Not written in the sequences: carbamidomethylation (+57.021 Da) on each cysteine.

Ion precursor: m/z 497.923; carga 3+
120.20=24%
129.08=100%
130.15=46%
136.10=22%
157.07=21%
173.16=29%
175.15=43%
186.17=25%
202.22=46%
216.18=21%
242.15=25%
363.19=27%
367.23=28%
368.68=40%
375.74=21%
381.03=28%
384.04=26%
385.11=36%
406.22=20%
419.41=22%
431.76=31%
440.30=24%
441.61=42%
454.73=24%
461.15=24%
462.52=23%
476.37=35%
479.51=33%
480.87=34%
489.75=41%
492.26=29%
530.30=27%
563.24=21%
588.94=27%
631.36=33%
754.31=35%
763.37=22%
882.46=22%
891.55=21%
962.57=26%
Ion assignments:
631.36,y5
891.55,y7 +EM
202.22,b2 +SN
129.08,y1-H2O
530.30,y4 or b5
962.57,y8 or b9
492.26,p-H2O^3+
Best candidate: SNLTNAEMTNLRK
How sure: confident, 98%
Mods: none
Elemental formula: C60H106N20O22S
Intensity explained: 23%
Backbone bonds with an ion: 3 of 12
Precursor neutral mass: 1490.747 Da
Order not shown by the fragments: S1-N2, L3-A6, E7-M8, T9-K13

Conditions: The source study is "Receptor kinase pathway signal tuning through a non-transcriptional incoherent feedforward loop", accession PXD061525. The sample under study is from Arabidopsis thaliana. Sample conditions: treatment: CLE45 peptide; material: seedlings; dose: 20 nM; time: 2 h treatment; extract: anti-GFP immunoprecipitate, MAKR5 gel band 60-100 kDa. The protein sample was treated with trypsin for digestion. These spectra were measured on Orbitrap Fusion. Low-resolution MS/MS; allow 0.5 m/z on fragment masses.